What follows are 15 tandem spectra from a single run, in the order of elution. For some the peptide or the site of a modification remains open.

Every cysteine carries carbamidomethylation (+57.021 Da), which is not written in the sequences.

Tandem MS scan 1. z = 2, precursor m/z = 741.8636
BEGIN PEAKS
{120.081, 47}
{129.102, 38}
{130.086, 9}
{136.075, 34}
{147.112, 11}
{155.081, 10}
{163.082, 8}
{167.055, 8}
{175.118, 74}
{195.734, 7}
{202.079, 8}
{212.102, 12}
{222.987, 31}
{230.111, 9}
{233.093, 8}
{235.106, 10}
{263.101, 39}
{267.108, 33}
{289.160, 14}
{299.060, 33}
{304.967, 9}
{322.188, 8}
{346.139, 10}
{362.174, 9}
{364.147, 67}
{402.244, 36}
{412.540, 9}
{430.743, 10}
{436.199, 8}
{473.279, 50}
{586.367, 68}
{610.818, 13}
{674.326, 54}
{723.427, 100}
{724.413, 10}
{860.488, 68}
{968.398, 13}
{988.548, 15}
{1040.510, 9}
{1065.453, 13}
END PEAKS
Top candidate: FDTMQHHLALNR
Confidence: 0.99
Also possible: none
What each peak is: 723.427 -> y6; 175.118 -> y1; 860.488 -> y7; 586.367 -> y5; 364.147 -> b3; 473.279 -> y4; 120.081 -> imm. F; 263.101 -> b2; 402.244 -> y3; 988.548 -> y8; 289.160 -> y2; 610.818 -> y10 2+; 430.743 -> y7 2+; 346.139 -> b3-H2O; 235.106 -> a2; 322.188 -> HLA internal; 233.093 -> TM internal

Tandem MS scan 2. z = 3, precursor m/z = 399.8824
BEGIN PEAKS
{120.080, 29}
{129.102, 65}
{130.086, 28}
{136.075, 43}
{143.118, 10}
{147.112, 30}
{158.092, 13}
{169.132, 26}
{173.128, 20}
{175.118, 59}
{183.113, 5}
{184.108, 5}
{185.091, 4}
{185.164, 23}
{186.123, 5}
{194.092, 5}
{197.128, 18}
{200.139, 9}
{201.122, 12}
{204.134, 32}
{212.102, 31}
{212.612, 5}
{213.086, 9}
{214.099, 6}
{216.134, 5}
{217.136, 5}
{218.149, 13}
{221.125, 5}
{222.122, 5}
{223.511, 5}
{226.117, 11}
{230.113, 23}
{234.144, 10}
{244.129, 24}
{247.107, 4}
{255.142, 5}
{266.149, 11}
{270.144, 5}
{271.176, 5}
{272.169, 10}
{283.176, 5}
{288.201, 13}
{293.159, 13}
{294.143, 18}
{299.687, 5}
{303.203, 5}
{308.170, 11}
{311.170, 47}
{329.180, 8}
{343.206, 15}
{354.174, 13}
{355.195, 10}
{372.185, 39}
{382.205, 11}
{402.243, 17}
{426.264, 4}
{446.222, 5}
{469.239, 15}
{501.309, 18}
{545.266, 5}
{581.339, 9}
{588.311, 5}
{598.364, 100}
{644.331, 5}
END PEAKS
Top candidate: N[Deamidated]KQPMPVNIR
Confidence: 0.98
Also possible: none
What each peak is: 598.364 -> y5; 175.118 -> y1; 311.170 -> PVN internal; 372.185 -> b3; 244.129 -> b2; 501.309 -> y4; 402.243 -> y3; 469.239 -> b4; 288.201 -> y2; 354.174 -> b3-H2O; 158.092 -> y1-NH3; 226.117 -> b2-H2O; 581.339 -> y5-NH3; 216.134 -> a2; 271.176 -> y2-NH3; 299.687 -> y5 2+

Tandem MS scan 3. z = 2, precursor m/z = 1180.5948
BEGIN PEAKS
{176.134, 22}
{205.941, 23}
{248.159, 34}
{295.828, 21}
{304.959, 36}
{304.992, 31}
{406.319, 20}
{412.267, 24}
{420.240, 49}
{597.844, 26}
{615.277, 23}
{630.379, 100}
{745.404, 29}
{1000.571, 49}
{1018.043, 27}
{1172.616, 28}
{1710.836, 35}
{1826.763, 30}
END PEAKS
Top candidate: MSVTNVQEGAGLGQGGKDPITATK as its M+1 isotope
Confidence: 0.60
Also possible: none
What each peak is: 630.379 -> y6; 420.240 -> y4; 1710.836 -> y18-NH3; 248.159 -> y2; 745.404 -> y7; 1172.616 -> y12; 615.277 -> b6-NH3

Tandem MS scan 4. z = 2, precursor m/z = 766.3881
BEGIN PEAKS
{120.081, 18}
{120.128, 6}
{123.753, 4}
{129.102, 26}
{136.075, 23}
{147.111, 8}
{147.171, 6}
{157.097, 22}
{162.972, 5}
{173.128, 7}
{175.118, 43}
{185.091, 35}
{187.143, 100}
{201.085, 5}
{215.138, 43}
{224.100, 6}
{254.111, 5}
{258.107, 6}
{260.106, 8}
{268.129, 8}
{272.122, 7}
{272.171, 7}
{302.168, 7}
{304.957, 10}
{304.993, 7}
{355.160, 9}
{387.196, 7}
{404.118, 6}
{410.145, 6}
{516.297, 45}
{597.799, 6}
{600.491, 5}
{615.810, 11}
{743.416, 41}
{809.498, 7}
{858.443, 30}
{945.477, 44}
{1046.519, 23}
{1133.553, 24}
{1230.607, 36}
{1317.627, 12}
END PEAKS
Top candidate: TISPSTSN[Deamidated]NIPLMR
Confidence: 0.98
Also possible: none
What each peak is: 187.143 -> a2; 516.297 -> y4; 945.477 -> y8; 215.138 -> b2; 175.118 -> y1; 743.416 -> y6; 1230.607 -> y11; 185.091 -> SP internal; 858.443 -> y7; 1133.553 -> y10; 1046.519 -> y9; 157.097 -> SP-CO internal; 1317.627 -> y12; 615.810 -> y11 2+; 302.168 -> b3; 272.122 -> SPS internal; 254.111 -> SPS-H2O internal

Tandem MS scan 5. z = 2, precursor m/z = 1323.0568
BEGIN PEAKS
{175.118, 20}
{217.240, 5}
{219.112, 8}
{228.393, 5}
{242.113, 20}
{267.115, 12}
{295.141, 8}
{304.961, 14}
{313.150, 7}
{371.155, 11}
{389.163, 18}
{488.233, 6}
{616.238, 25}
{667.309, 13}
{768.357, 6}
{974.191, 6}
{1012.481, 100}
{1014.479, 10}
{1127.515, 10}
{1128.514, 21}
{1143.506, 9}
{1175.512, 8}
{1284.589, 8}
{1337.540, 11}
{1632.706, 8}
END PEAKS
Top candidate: YMPGSAGMDTTM[Oxidation]TGVDPFTGNSAYR as its M+2 isotope
Confidence: 0.60
Also possible: YMPGSAGM[Oxidation]DTTMTGVDPFTGNSAYR as its M+2 isotope - 0.15; YM[Oxidation]PGSAGMDTTMTGVDPFTGNSAYR as its M+2 isotope - 0.10; YMP[Oxidation]GSAGMDTTMTGVDPFTGNSAYR as its M+2 isotope - 0.05
The site of the modification is ambiguous.
What each peak is for the leading candidate: 1012.481 -> y9; 1128.514 -> y10 iso1; 175.118 -> y1; 242.113 -> PGS internal; 667.309 -> y6; 267.115 -> a2; 1127.515 -> y10; 1632.706 -> y15; 313.150 -> PGSA internal; 768.357 -> y7

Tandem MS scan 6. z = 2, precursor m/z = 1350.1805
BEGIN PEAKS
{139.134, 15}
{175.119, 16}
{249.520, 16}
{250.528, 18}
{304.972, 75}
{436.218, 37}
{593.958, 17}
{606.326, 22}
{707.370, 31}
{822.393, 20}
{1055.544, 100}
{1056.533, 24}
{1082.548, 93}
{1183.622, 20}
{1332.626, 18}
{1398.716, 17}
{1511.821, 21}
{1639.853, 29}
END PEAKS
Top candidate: AVMEQSGAWVQLSQKPEGINLQER as its M+1 isotope
Confidence: 0.90
Also possible: none
What each peak is: 1055.544 -> y9; 1639.853 -> y14; 1511.821 -> y13; 822.393 -> b15 2+; 1183.622 -> y10; 1398.716 -> y12; 175.119 -> y1

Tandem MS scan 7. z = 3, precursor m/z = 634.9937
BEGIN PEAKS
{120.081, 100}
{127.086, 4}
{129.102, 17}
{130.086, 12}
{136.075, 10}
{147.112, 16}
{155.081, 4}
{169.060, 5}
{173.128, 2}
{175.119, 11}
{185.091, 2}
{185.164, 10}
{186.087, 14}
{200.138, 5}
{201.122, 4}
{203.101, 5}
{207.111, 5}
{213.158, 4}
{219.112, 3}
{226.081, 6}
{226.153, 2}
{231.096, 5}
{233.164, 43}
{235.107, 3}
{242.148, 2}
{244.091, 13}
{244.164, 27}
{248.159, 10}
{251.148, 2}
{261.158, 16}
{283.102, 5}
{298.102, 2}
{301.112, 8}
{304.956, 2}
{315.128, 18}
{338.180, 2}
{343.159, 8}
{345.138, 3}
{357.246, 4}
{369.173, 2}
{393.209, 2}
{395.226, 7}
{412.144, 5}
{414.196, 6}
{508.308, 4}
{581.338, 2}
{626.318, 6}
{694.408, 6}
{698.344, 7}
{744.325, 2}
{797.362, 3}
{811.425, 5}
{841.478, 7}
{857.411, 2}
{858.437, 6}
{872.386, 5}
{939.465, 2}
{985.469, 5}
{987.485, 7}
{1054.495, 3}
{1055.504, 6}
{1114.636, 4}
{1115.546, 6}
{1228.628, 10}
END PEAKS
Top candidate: FLANEVLQENYSHLPK as its M+1 isotope
Confidence: 0.99
Also possible: none
What each peak is: 120.081 -> imm. F; 233.164 -> a2; 244.164 -> y2; 315.128 -> ANE internal; 129.102 -> y1-H2O; 147.112 -> y1; 261.158 -> b2; 186.087 -> AN internal; 244.091 -> NE internal; 130.086 -> y1-NH3; 1228.628 -> y10; 185.164 -> VL-CO internal; 136.075 -> imm. Y; 343.159 -> NEV internal; 987.485 -> y8; 414.196 -> ANEV internal; 226.081 -> NE-H2O internal; 858.437 -> y7; 1115.546 -> y9; 357.246 -> y3; 213.158 -> VL internal; 242.148 -> LQ internal; 338.180 -> SHL internal; 251.148 -> HL internal; 581.338 -> y5; 226.153 -> y2-H2O

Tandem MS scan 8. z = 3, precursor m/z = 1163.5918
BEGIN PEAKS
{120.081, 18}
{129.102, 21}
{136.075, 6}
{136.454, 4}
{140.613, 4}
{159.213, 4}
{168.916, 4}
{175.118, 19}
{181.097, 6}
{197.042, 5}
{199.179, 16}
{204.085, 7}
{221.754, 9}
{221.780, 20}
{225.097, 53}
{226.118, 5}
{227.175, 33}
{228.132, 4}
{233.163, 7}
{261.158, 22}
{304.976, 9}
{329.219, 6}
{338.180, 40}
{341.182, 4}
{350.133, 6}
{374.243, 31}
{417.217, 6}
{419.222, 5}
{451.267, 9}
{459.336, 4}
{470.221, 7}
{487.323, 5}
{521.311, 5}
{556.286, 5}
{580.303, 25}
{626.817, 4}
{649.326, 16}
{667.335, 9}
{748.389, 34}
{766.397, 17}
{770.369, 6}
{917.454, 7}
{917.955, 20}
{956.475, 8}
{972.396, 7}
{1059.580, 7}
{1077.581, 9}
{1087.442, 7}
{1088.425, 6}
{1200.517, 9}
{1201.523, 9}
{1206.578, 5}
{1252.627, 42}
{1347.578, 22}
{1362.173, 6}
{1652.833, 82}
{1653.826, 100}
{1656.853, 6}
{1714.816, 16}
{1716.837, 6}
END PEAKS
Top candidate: SHILESVPTLPGSVEAGVSFDLPAQADTLHSANK as its M+1 isotope
Confidence: 0.90
Also possible: none
What each peak is: 225.097 -> b2; 1252.627 -> y12; 338.180 -> b3; 748.389 -> b7-H2O; 580.303 -> b5; 261.158 -> y2; 129.102 -> y1-H2O; 120.081 -> imm. F; 766.397 -> b7; 1714.816 -> y16; 649.326 -> b6-H2O; 451.267 -> b4; 667.335 -> b6; 1077.581 -> b10; 956.475 -> y9; 1059.580 -> b10-H2O; 470.221 -> y9-NH3 2+; 350.133 -> SFD internal; 1656.853 -> b17-H2O; 419.222 -> y4; 556.286 -> y5; 341.182 -> PGSV internal; 626.817 -> y12 2+; 228.132 -> AGV internal

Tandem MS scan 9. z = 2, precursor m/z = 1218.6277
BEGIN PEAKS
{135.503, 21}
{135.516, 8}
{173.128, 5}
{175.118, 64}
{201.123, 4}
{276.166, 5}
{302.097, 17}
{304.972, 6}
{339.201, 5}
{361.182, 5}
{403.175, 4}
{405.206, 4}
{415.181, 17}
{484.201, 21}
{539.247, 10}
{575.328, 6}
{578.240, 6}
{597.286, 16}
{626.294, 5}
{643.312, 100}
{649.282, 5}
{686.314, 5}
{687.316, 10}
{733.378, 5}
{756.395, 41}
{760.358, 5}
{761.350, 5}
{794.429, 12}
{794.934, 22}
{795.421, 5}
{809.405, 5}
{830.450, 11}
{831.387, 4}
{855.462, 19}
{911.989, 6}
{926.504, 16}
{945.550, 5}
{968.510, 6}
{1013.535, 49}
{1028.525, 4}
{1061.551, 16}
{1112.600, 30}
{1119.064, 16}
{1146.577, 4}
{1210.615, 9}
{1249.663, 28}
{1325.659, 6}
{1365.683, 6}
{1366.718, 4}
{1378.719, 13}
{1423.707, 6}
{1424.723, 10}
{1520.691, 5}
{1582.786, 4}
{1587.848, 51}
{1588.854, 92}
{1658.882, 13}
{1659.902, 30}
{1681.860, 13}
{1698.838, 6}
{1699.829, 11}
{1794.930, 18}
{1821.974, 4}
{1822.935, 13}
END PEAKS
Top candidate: SINGELYAPLQ[Deamidated]HVSAVLPGGAADR
Confidence: 0.90
Also possible: SIN[Deamidated]GELYAPLQHVSAVLPGGAADR - 0.05
The site of the modification is ambiguous.
What each peak is for the leading candidate: 643.312 -> y7; 1588.854 -> y16; 175.118 -> y1; 1013.535 -> y11; 756.395 -> y8; 1112.600 -> y12; 1659.902 -> y17; 1249.663 -> y13; 794.934 -> y16 2+; 484.201 -> b5-NH3; 855.462 -> y9; 926.504 -> y10; 597.286 -> b6-NH3; 1061.551 -> y21 2+; 1822.935 -> y18; 1378.719 -> y14; 830.450 -> y17 2+; 1423.707 -> b13; 911.989 -> y18 2+; 968.510 -> y19 2+; 760.358 -> b7-NH3; 361.182 -> y3; 626.294 -> y7-NH3; 173.128 -> a2; 831.387 -> b8-NH3; 201.123 -> b2

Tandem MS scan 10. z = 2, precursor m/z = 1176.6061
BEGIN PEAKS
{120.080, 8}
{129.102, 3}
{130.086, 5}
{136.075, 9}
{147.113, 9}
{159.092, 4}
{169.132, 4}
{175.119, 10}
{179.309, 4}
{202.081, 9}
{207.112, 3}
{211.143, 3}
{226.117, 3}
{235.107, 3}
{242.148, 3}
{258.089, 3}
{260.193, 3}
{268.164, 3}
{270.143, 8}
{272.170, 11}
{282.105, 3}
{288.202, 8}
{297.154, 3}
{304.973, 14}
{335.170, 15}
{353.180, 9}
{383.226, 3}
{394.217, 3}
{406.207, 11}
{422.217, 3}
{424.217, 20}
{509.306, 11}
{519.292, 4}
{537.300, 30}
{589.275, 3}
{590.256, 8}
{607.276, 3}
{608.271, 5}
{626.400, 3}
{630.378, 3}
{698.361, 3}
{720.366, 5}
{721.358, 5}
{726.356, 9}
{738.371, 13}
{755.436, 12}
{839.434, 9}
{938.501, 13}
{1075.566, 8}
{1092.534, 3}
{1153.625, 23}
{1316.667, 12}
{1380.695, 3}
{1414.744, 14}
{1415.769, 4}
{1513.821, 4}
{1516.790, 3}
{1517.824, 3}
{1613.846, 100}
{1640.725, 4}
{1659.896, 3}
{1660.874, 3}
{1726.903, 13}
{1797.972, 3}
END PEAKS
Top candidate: SNPGPTALPSLYPSVDEQLLPR as its M+1 isotope
Confidence: 0.99
Also possible: none
What each peak is: 1613.846 -> y14; 537.300 -> PGPTAL internal; 1153.625 -> y10; 424.217 -> PGPTA internal; 738.371 -> b8; 1726.903 -> y15; 755.436 -> y6; 1316.667 -> y11; 272.170 -> y2; 175.119 -> y1; 136.075 -> imm. Y; 202.081 -> b2; 353.180 -> PGPT internal; 1075.566 -> y20 2+; 270.143 -> PTA internal; 608.271 -> b7-NH3; 721.358 -> b8-NH3; 720.366 -> b8-H2O; 626.400 -> y5; 242.148 -> QL internal; 1516.790 -> y13; 607.276 -> b7-H2O; 211.143 -> LP internal; 383.226 -> PTAL internal; 1797.972 -> y16; 282.105 -> b3-NH3

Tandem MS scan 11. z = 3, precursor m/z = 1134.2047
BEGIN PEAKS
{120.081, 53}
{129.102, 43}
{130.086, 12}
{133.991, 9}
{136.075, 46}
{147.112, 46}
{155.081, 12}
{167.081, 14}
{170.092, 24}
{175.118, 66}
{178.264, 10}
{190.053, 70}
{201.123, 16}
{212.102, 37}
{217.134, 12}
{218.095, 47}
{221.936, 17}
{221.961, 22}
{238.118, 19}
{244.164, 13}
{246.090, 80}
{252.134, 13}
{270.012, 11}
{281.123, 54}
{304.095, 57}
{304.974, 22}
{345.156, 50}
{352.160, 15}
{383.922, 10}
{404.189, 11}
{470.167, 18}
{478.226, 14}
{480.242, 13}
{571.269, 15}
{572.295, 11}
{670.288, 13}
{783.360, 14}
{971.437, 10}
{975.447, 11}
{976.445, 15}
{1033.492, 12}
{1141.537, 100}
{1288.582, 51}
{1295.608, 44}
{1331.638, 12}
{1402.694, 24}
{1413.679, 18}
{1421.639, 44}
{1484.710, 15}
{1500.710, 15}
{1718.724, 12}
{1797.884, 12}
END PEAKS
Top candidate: NMVTQYWPDREPPPGEVIFPFNIHENDR as its M+3 isotope
Confidence: 0.90
Also possible: none
What each peak is: 1141.537 -> y9; 246.090 -> b2; 175.118 -> y1; 120.081 -> imm. F; 1288.582 -> y10; 345.156 -> b3; 218.095 -> a2; 136.075 -> imm. Y; 571.269 -> y9 2+; 478.226 -> PPPGE internal; 783.360 -> y6; 670.288 -> y5; 252.134 -> PPG internal; 480.242 -> PPGEV internal; 404.189 -> y3

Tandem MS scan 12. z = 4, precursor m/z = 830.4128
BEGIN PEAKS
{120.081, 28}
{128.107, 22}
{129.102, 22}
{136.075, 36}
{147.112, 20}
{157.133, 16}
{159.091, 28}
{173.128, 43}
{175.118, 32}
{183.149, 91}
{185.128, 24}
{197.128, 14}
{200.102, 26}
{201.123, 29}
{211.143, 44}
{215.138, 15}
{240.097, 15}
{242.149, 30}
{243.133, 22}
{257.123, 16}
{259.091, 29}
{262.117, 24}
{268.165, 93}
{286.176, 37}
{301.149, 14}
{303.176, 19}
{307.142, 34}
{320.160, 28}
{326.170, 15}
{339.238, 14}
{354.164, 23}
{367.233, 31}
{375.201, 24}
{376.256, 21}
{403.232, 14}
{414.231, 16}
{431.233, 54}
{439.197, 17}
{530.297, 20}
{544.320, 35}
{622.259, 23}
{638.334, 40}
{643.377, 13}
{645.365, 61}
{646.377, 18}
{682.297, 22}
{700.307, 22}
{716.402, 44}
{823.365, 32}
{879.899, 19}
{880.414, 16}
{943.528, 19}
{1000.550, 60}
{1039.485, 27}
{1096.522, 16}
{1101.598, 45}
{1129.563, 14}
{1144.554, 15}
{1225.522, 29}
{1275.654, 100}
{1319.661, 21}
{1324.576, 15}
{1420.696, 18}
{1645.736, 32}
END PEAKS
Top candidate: EELEQASQAQGAQLTAQLTSMTGLNATLQQR as its M+2 isotope
Confidence: 0.85
Also possible: none
What each peak is: 268.165 -> LTA-H2O internal; 645.365 -> y5; 1000.550 -> y9; 431.233 -> y3; 1101.598 -> y10; 716.402 -> y6; 286.176 -> LTA internal; 544.320 -> y4; 175.118 -> y1; 259.091 -> b2; 1225.522 -> b12-NH3; 354.164 -> b3-H2O; 682.297 -> b6-H2O; 700.307 -> b6; 1319.661 -> y12; 943.528 -> y8; 303.176 -> y2; 257.123 -> AQG internal; 414.231 -> AQLT internal; 301.149 -> TAQ internal

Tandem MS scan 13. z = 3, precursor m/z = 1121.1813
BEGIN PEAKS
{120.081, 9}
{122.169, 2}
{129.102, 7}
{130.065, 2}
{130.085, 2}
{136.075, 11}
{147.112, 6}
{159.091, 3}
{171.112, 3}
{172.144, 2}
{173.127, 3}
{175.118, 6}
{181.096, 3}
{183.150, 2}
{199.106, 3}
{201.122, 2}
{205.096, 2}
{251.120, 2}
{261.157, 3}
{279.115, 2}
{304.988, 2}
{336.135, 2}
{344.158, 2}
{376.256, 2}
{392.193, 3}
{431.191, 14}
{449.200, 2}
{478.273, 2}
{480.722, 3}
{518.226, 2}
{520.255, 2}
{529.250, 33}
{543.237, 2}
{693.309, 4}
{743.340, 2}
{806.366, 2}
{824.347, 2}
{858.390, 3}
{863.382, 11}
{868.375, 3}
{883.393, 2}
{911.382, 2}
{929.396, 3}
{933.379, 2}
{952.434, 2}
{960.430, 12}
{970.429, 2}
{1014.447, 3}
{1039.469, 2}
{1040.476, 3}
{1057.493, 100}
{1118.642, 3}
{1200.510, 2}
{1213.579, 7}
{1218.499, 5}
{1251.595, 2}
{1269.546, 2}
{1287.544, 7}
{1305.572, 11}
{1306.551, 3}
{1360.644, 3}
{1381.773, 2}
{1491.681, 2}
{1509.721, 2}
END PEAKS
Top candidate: VSGPDSSLDSSWSPTYSVM[Oxidation]FGVPPGPTNEMSK as its M+2 isotope
Confidence: 0.75
Also possible: VSGPDSSLDSSWSP[Oxidation]TYSVMFGVPPGPTNEMSK as its M+2 isotope - 0.15
The site of the modification is ambiguous.
What each peak is for the leading candidate: 1057.493 -> y10; 529.250 -> y10 2+; 960.430 -> y9; 136.075 -> imm. Y; 863.382 -> y8; 120.081 -> imm. F; 1287.544 -> b13-H2O; 129.102 -> y1-H2O; 1213.579 -> y12; 147.112 -> y1; 181.096 -> PT-H2O internal; 480.722 -> y9 2+; 159.091 -> imm. W; 171.112 -> PT-CO internal; 173.127 -> SL-CO internal; 1040.476 -> y10-NH3; 199.106 -> PT internal; 1360.644 -> y13; 1039.469 -> y10-H2O; 1200.510 -> b12-H2O; 449.200 -> SPTY internal; 201.122 -> SL internal; 806.366 -> y7; 205.096 -> FG internal; 130.085 -> y1-NH3; 543.237 -> b6

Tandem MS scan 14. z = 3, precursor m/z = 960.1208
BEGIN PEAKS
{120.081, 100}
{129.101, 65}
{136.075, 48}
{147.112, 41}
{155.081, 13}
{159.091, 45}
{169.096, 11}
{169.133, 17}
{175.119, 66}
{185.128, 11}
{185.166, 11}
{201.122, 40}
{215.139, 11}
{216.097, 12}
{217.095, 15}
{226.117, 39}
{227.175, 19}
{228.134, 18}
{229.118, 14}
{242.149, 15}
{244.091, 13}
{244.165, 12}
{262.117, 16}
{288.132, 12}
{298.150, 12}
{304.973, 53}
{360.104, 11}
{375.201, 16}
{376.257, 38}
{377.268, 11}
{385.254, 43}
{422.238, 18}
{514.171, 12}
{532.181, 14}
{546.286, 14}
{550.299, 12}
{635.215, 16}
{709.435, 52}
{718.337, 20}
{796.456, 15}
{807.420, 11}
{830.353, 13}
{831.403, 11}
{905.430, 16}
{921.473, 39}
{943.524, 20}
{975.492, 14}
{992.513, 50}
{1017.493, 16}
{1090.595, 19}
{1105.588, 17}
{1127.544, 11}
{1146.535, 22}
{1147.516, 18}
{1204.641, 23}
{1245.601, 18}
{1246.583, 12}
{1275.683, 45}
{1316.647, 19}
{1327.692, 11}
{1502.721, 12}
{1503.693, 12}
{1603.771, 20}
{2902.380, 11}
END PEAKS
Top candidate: FNLTEDMYSQDSIDLLANSGLQFQK as its M+1 isotope
Confidence: 0.90
Also possible: none
What each peak is: 120.081 -> imm. F; 129.101 -> y1-H2O; 992.513 -> y9; 136.075 -> imm. Y; 147.112 -> y1; 921.473 -> y8; 422.238 -> y3; 1105.588 -> y10; 262.117 -> b2; 375.201 -> b3; 975.492 -> y9-NH3; 550.299 -> y4

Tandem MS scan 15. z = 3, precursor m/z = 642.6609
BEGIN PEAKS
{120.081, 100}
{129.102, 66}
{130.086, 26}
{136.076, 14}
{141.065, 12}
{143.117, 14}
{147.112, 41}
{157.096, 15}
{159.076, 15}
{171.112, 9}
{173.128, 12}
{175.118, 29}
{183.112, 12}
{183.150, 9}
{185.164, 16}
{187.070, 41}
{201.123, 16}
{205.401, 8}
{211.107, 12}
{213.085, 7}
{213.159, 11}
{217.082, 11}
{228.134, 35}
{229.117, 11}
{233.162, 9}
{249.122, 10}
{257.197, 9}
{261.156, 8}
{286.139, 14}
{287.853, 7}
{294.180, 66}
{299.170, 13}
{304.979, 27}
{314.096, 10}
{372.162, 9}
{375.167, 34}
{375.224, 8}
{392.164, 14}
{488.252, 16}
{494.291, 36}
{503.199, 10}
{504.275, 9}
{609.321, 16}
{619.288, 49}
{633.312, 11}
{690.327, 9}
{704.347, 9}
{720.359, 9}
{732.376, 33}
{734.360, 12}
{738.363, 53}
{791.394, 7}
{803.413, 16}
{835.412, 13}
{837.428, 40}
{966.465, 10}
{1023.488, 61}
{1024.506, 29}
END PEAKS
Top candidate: VQM[Oxidation]IMLAVGEVEDSIFK as its M+1 isotope
Confidence: 0.99
Also possible: none
What each peak is: 120.081 -> imm. F; 129.102 -> y1-H2O; 294.180 -> y2; 1023.488 -> y9; 738.363 -> y6; 619.288 -> b5; 147.112 -> y1; 187.070 -> GE internal; 837.428 -> y7; 494.291 -> y4; 228.134 -> b2; 375.167 -> b3; 732.376 -> b6; 130.086 -> y1-NH3; 609.321 -> y5; 803.413 -> b7; 201.123 -> SI internal; 488.252 -> b4; 157.096 -> VG internal; 159.076 -> GE-CO internal; 392.164 -> M[Oxidation]IM internal; 143.117 -> AV-CO internal; 286.139 -> VGE internal; 211.107 -> b2-NH3; 183.112 -> SI-H2O internal; 173.128 -> SI-CO internal; 229.117 -> EV internal; 966.465 -> y8; 233.162 -> IF-CO internal; 171.112 -> AV internal; 720.359 -> y6-H2O; 261.156 -> IF internal

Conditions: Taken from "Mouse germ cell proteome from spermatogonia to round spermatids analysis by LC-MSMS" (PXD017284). The sample was obtained from Mus musculus. Sample conditions: material: male germ cells; fraction: fraction 3. The sample was digested using trypsin. Fragmentation was carried out by HCD, with Q Exactive HF as the instrument.